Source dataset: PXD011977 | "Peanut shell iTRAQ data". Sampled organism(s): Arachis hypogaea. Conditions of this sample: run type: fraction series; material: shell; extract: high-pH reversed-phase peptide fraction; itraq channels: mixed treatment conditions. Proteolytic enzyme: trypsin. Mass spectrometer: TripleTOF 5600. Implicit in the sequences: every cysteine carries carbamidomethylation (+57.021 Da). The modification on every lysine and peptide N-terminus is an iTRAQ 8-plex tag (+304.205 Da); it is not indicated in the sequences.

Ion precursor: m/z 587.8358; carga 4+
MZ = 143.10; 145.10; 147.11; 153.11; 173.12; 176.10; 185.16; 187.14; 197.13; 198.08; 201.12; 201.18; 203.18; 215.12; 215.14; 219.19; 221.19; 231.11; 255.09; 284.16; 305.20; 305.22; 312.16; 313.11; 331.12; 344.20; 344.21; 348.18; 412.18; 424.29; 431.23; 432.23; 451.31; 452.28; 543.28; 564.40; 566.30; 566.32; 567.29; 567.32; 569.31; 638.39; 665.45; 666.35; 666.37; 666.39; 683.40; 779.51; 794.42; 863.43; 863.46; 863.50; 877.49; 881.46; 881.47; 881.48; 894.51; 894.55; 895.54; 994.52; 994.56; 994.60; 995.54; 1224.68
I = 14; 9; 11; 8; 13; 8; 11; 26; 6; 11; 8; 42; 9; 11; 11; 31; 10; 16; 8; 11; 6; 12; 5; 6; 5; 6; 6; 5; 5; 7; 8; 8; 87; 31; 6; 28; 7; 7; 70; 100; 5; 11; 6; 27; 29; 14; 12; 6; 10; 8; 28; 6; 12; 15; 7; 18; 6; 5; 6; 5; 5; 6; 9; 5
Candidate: FDVQSLFTLVDNTLK
Probability: 0.99
Other contenders: -
Theoretical neutral mass: 2347.3249 Da
Mass error: -4.6 ppm
Share of listed intensity explained: 41%
Bonds covered: 10 of 14
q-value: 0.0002
Observed mass: 2347.314 Da
Explained peaks: int(DNT-H2O) 313.11, int(DNT) 331.12, a1 424.29, y1 451.31, b1 452.28, y2 564.40, b2 567.32, a3 638.39, y3 665.45, b3 666.37, b4 794.42, b5-H2O 863.46, y5-NH3 877.49, b5 881.47, y5 894.51, b6 994.56, b8-H2O 1224.68